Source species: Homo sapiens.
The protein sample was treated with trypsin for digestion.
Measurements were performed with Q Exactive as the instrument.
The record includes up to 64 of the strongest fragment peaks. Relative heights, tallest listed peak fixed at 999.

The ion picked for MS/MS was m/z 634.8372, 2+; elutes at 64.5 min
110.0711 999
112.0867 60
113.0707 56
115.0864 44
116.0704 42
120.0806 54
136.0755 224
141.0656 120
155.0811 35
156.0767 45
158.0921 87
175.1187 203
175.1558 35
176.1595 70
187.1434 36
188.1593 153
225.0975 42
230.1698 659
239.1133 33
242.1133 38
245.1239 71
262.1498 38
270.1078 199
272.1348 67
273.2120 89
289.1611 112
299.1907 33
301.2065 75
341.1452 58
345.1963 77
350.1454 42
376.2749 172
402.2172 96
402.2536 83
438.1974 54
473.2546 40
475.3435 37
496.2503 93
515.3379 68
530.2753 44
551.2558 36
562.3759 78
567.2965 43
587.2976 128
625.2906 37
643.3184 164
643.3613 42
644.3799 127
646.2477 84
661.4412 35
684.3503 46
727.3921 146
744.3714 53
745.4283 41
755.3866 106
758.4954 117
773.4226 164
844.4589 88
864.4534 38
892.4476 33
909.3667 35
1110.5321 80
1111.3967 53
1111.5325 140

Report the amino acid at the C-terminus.
Arginine [R].

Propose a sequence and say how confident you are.
[TMT6plex]-ATIEEAYSR
Conf.: very high, 99%

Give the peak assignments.
175.1187: y1 +R; 262.1498: y2 +S; 496.2503: y4 +AY; 625.2906: y5 +E; 301.2065: b1 +[TMT6plex]-A; 402.2536: b2 +T; 515.3379: b3 +I; 644.3799: b4 +E; 773.4226: b5 +E; 844.4589: b6 +A; 158.0921: y1-NH3; 245.1239: y2-NH3; 273.2120: a1; 745.4283: a5; 112.0867: immonium R-NH3; 136.0755: immonium Y; 230.1698: tag ion

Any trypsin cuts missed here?
None were missed.

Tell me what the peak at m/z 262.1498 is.
m/z: 262.1498 | Ion: y2 | Description: the last 2 residues (SR), charge 1+